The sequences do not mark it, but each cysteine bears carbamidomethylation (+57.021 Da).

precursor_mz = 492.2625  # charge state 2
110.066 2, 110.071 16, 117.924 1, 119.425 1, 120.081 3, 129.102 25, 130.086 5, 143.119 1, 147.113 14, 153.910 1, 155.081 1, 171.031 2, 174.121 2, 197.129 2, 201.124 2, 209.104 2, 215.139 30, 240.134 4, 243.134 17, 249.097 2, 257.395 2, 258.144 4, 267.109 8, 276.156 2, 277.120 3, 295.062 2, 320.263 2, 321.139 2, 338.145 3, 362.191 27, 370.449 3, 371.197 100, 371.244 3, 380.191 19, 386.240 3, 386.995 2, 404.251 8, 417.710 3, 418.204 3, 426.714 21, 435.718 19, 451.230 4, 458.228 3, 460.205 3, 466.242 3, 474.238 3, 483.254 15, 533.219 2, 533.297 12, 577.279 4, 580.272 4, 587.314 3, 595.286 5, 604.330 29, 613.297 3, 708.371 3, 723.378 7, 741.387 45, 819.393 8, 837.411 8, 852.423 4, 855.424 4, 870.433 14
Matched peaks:
371.197: y6++
741.387: y6
215.139: a2
604.330: y5
362.191: y6-H2O++
129.102: y1-H2O
426.714: y7-H2O++
435.718: y7++
380.191: b3
243.134: b2
110.071: imm(H)
483.254: p-H2O++
870.433: y7
147.113: y1
533.297: y4
404.251: y3
837.411: b7
819.393: b7-H2O
267.109: int(EH)
723.378: y6-H2O
130.086: y1-NH3
580.272: b5
258.144: y2-H2O
451.230: b4
852.423: y7-H2O
466.242: int(HAEK)
708.371: b6
458.228: int(AEKE)
386.240: y3-H2O
338.145: int(EHA)
249.097: int(EH-H2O)
209.104: int(HA)
276.156: y2
Matches:
1. IEHAEKEK, near certain, 99%
Share of listed intensity explained: 87%
Source protein: T-complex protein 1 subunit beta (CCT2, P78371)
Protein's organism: Homo sapiens
Measured neutral mass: 982.510 Da
Stretches of unproven order: none

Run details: This sample is of Homo sapiens origin. Fragmentation: HCD.